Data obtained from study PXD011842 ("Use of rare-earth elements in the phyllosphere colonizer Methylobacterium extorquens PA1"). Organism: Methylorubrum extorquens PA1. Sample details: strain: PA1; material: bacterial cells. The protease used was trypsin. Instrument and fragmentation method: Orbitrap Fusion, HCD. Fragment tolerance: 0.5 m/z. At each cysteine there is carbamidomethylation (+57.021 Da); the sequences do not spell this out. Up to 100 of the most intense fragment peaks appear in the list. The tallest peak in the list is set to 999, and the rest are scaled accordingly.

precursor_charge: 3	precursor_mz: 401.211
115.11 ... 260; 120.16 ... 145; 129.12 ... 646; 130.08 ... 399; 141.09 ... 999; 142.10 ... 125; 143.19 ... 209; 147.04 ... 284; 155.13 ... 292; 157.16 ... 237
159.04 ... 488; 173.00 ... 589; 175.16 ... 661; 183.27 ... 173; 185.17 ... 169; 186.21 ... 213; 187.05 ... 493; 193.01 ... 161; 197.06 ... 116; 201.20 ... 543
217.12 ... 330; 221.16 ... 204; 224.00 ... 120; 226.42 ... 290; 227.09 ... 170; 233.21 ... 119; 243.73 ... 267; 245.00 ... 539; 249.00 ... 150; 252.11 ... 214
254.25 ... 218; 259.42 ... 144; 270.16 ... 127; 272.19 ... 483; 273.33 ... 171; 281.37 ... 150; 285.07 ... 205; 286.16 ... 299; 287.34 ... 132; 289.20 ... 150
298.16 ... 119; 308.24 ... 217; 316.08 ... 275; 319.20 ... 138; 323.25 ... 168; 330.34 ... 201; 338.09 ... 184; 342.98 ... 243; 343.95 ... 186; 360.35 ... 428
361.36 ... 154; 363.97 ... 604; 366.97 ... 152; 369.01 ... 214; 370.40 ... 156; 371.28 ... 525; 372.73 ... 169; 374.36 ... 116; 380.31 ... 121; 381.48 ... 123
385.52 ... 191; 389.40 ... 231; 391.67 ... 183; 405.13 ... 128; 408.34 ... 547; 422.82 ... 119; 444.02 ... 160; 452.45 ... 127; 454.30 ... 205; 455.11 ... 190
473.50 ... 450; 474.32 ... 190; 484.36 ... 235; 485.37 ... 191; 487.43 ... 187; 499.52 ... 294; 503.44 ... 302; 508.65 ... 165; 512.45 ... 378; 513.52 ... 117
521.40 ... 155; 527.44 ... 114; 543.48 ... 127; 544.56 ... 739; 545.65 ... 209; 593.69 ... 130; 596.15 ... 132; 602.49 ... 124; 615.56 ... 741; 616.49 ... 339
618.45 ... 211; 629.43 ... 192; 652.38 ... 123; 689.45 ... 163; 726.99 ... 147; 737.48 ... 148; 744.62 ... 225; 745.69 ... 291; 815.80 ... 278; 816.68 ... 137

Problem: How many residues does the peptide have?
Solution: Length: 12 residues.

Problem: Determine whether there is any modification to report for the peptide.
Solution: No, nothing to report.

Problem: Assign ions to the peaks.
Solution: [(175.16, "y1 +R"), (360.35, "y3 +GK"), (473.50, "y4 +L"), (544.56, "y5 +A"), (615.56, "y6 +A"), (744.62, "y7 +E"), (408.34, "y8²⁺ +A"), (444.02, "y9²⁺ +A"), (508.65, "y10²⁺ +E"), (187.05, "b2 +AD"), (474.32, "y4 iso1"), (545.65, "y5 iso1"), (616.49, "y6 iso1")]

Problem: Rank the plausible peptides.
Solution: ADEAAEAALGKR
Estimated probability: 99%